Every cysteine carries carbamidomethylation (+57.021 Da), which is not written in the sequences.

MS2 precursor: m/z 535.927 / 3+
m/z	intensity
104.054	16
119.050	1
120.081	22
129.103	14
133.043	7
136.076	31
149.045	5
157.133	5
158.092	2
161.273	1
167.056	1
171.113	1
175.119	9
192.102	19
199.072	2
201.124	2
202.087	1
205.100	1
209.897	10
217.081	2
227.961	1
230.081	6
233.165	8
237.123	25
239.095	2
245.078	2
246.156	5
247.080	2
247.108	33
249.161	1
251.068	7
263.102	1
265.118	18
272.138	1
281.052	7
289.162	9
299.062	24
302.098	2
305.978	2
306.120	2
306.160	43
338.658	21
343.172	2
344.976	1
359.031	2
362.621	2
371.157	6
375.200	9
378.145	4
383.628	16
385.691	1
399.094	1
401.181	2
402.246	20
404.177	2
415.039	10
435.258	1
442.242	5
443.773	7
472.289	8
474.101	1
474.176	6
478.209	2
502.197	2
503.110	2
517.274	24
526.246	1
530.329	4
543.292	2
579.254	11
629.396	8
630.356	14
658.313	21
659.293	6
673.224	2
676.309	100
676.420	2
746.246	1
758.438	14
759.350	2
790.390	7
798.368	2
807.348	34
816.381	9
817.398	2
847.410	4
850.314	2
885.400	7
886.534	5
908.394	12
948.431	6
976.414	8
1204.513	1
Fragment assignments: 175.119: y1; 289.162: y3; 402.246: y4; 517.274: y5; 630.356: y6; 790.390: y7; 847.410: y8; 343.172: b3; 442.242: b4; 543.292: b5; 658.313: b6; 816.381: b8; 976.414: b9; 158.092: y1-NH3; 272.138: y3-NH3; 798.368: b8-H2O; 133.043: immonium C(cam)
Likeliest peptide: RGEVTDTGCLDIGGR
Probability correct: 99%
Formula: C63H108N22O25S
Bond coverage: 11 of 14
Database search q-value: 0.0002
Species: Clostridioides difficile

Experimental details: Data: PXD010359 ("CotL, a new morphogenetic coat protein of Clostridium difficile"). This one is from Clostridioides difficile 630. Recorded for this sample: strain: 630; material: spores; extract: total spore proteins, urea 8 M. Protein cleavage by trypsin. Note that the data were acquired on Q Exactive HF with HCD fragmentation.